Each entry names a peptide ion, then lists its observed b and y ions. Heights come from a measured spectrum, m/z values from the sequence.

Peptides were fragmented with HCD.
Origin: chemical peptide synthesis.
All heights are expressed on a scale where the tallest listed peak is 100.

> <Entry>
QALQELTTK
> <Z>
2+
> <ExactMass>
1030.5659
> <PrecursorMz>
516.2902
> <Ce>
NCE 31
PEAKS
(147.113 m/z, 37)[y1] (200.103 m/z, 28)[b2] (248.160 m/z, 56)[y2] (313.187 m/z, 32)[b3]
(349.208 m/z, 67)[y3] (360.200 m/z, 7)[y6(2+)] (416.742 m/z, 10)[y7(2+)] (462.292 m/z, 49)[y4]
(570.288 m/z, 1)[b5] (591.335 m/z, 100)[y5] (683.372 m/z, 5)[b6] (719.393 m/z, 91)[y6]
(832.477 m/z, 87)[y7] (885.468 m/z, 5)[b8] (903.515 m/z, 24)[y8]
$$$$

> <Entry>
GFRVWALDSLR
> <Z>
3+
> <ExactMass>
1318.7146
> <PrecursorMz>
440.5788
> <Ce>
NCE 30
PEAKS
(175.119 m/z, 19)[y1] (288.203 m/z, 6)[y2] (302.177 m/z, 3)[y5(2+)] (323.677 m/z, 5)[b5(2+)]
(359.195 m/z, 8)[b6(2+)] (361.198 m/z, 10)[b3] (375.235 m/z, 48)[y3] (415.737 m/z, 2)[b7(2+)]
(460.267 m/z, 11)[b4] (490.262 m/z, 100)[y4] (558.320 m/z, 4)[y9(2+)] (603.346 m/z, 45)[y5]
(646.346 m/z, 15)[b5] (674.383 m/z, 21)[y6] (717.383 m/z, 55)[b6] (860.462 m/z, 2)[y7]
$$$$

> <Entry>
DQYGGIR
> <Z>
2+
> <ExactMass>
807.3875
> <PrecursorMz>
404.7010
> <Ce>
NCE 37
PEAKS
(175.119 m/z, 42)[y1] (244.093 m/z, 22)[b2] (288.203 m/z, 4)[y2] (345.224 m/z, 12)[y3]
(402.246 m/z, 100)[y4] (565.309 m/z, 72)[y5]
$$$$